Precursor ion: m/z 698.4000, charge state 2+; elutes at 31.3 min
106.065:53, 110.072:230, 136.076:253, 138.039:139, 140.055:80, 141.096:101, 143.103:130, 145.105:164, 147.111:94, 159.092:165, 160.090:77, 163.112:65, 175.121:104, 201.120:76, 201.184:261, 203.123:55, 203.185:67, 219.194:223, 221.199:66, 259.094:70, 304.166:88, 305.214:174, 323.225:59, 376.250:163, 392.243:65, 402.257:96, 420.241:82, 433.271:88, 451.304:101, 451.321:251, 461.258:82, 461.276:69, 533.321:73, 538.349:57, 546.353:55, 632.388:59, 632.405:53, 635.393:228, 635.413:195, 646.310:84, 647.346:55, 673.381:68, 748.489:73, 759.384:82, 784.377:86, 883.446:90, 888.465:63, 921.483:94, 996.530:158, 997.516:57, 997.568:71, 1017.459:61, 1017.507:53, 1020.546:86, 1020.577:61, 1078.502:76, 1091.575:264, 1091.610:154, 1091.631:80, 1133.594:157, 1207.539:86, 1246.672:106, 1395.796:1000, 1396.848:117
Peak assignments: 175.121 -> y1 | 304.166 -> y2 | 305.214 -> cleaved tag | 376.250 -> b1 | 433.271 -> b2 | 546.353 -> b3 | 1020.546 -> y9 | 1395.796 -> precursor
Proposed peptide: [iTRAQ8plex]-AGLAQSLFER
Chance of being right: 0.90
Modified residues: an iTRAQ 8-plex tag on the N-terminus | Elemental formula: C55[13C]7H102N17[15N]O18 | Theoretical neutral mass: 1394.7825 Da | Precursor error: +2.1 ppm | Intensity explained: 23% | Protein match: Uncharacterized protein (Ahy_Scaffold1g107042, A0A444WU83) | Measured neutral mass: 1394.785 Da | Residues the ladder does not order: A4-F8

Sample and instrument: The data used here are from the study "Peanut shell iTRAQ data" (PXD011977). Species: Arachis hypogaea. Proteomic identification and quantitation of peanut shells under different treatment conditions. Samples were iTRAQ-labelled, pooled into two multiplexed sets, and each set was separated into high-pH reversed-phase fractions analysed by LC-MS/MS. Conditions of this sample: run type: fraction series; material: shell; extract: high-pH reversed-phase peptide fraction; itraq channels: mixed treatment conditions. Cleavage enzyme: trypsin. The instrument used was TripleTOF 5600.